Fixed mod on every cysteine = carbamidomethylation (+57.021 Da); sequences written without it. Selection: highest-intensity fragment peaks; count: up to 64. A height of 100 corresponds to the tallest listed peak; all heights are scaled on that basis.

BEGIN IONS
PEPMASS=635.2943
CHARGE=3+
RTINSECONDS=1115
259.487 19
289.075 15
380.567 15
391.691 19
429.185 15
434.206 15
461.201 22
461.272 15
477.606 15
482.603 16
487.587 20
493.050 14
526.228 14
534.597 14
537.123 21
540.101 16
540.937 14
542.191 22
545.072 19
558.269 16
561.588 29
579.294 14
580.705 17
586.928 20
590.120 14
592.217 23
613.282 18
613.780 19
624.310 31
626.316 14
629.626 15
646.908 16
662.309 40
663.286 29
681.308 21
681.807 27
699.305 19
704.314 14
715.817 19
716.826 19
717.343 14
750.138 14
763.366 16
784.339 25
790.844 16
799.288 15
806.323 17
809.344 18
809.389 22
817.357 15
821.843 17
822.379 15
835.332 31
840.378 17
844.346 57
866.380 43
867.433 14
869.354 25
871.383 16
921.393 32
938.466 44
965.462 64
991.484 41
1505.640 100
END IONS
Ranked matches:
- QPVMSHFGVHCGADHPK: 0.90
PTMs: only the fixed ones | Calculated monoisotopic mass: 1902.8618 Da | Cleavages seen: 4 of 16 | Stretches of unproven order: Q1-S5, H6-V9, G12-K17
Marked peaks: 429.19 = internal SHFG; 461.20 = y8++; 526.23 = b5-NH3; 624.31 = y6; 662.31 = b6-H2O; 663.29 = b6-NH3; 681.31 = y12++; 681.81 = y12++ 13C; 715.82 = y13-H2O++; 784.34 = y7; 821.84 = b15-H2O++; 921.39 = y8; 965.46 = b9-H2O; 1505.64 = b14-H2O

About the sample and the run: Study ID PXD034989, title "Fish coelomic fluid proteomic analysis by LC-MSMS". Enzyme: trypsin. The mass spectrometer used for acquisition was timsTOF Pro.